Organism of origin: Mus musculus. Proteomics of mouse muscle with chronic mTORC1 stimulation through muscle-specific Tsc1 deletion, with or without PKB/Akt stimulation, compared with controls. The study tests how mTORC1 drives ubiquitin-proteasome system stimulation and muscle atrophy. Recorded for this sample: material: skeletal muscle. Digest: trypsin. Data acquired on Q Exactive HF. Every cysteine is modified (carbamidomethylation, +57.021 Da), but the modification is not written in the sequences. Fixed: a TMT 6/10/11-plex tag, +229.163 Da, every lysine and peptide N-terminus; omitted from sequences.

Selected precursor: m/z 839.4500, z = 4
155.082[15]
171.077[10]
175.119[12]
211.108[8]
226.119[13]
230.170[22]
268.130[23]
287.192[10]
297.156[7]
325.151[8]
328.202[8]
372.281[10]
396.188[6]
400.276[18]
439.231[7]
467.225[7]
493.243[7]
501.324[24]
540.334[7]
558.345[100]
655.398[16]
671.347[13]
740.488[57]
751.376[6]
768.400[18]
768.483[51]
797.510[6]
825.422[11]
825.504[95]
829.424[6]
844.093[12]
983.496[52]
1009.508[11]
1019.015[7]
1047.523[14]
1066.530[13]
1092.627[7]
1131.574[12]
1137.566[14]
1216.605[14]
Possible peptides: {"GLTGPIGPPGPAGANGEKGEVGPPGPSGSTGAR": "90%"}
Mods: only the fixed ones
Elemental formula: C139[13C]8H238N40[15N]2O47
Mass error: -0.7 ppm
Bonds covered: 9 of 32
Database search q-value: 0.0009
From protein: Collagen alpha-1(II) chain (Col2a1, P28481)
Location: 786-818
Species: Mus musculus
Order not fixed by the main ion series: P8-G22, P23-A32
Labelled peaks: int. GP = 155.08, y1 = 175.12, int. GPA = 226.12, tag ion = 230.17, b1 = 287.19, int. PAGA = 297.16, a2 = 372.28, int. PGPSG = 396.19, b2 = 400.28, int. PPGPSG = 493.24, b3 = 501.32, b4-H2O = 540.33, b4 = 558.35, b5 = 655.40, a6 = 740.49, b6 = 768.48, a7 = 797.51, b7 = 825.50, y26^3+ = 844.09, y11 = 983.50, y20-NH3^2+ = 1019.02, y21-NH3^2+ = 1047.52, y23-NH3^2+ = 1131.57